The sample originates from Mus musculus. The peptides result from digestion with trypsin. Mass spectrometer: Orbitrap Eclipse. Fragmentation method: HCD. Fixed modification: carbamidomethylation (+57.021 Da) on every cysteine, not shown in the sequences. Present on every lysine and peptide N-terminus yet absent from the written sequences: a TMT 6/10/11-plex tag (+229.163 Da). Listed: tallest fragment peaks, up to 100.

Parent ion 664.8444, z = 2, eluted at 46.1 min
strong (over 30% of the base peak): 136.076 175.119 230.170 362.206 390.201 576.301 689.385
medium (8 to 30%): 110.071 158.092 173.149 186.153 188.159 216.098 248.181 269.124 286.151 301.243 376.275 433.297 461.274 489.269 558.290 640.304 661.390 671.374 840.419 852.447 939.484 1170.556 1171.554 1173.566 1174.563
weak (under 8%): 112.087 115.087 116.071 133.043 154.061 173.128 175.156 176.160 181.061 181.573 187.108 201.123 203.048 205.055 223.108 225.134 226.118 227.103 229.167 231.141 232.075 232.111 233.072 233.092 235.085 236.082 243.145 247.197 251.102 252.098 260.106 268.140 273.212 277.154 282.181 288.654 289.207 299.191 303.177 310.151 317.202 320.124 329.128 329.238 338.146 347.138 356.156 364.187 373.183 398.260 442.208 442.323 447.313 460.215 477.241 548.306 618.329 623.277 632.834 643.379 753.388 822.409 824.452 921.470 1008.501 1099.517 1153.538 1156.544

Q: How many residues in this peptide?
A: Number of residues: 9.

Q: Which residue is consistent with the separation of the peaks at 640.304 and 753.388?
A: The spacing comes out at 113.084. That corresponds to leucine or isoleucine (L/I), residue mass 113.084.

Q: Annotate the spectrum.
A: [(112.087, "Imm-R-17"), (133.043, "Imm-C(cam)"), (136.076, "Imm-Y"), (158.092, "y1-17"), (173.128, "internal SI-28"), (175.119, "y1"), (187.108, "internal VS"), (201.123, "internal SI"), (216.098, "internal SQ"), (223.108, "internal YS-28"), (230.170, "tag ion"), (233.092, "internal YS-18"), (251.102, "internal YS"), (277.154, "internal IY"), (286.151, "y2-17"), (303.177, "y2"), (362.206, "a1"), (364.187, "internal SIY"), (373.183, "y3-17"), (390.201, "b1"), (460.215, "y4-17"), (461.274, "a2"), (477.241, "y4"), (489.269, "b2"), (548.306, "a3"), (558.290, "b3-18"), (576.301, "b3"), (623.277, "y5-17"), (640.304, "y5"), (661.390, "a4"), (671.374, "b4-18"), (689.385, "b4"), (753.388, "y6"), (822.409, "y7-18"), (824.452, "a5"), (840.419, "y7"), (852.447, "b5"), (921.470, "b6-18"), (939.484, "b6"), (1008.501, "b7-18")]

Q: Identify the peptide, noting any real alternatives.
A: CVSIYSSQR, 0.99